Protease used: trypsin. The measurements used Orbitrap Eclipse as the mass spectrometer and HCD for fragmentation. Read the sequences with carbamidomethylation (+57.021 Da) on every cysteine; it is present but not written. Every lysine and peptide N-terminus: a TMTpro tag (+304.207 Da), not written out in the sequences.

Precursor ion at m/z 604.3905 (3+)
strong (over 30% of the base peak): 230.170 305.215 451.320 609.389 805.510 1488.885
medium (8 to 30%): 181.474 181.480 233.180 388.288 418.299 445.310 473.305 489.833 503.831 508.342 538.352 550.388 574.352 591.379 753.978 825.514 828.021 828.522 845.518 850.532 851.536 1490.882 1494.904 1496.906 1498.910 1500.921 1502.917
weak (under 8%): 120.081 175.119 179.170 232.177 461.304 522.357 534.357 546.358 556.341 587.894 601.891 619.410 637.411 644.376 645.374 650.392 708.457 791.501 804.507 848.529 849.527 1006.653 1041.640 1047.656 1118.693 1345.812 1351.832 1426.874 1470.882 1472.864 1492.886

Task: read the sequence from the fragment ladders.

At charge 3+, a precursor m/z of 604.3905 gives a neutral mass of 1810.150 Da.

y ladder, starting at 19.018 for water plus a proton, read from the C-terminus:
y1 451.320: +432.302 = K(+304.21)
y2 538.352: +87.032 = S
y3 609.389: +71.037 = A
y4 708.457: +99.068 = V
y5 805.510: +97.053 = P
Spacing between the final y ion and MH+: 1005.65 = residues left unassigned

Here is the b series, read from the N-terminus and starting from a proton (1.007):
b2 473.305: +472.298 = maybe A + P, after taking off the terminal +304.21; order not shown
b3 574.352: +101.047 = T
b4 1006.653: +432.301 = K(+304.21)

Sequence with mass gaps: [472.298 Da]TKPVASK.

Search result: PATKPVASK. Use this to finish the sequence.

472.298: [+304.2071]-PA, 472.297 by calculation
Its calculated mass is 1810.150 Da, and the precursor gives 1810.150.

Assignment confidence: confident, 99%
Peak annotations: 805.510 is y5, 305.215 is whole tag, 451.320 is y1, 609.389 is y3, 538.352 is y2, 503.831 is b4^2, 473.305 is b2, 574.352 is b3, 591.379 is y3-H2O, 445.310 is a2, 601.891 is b6^2, 708.457 is y4, 619.410 is y6^2, 556.341 is b3-H2O, 637.411 is b7^2, 1006.653 is b4, 546.358 is a3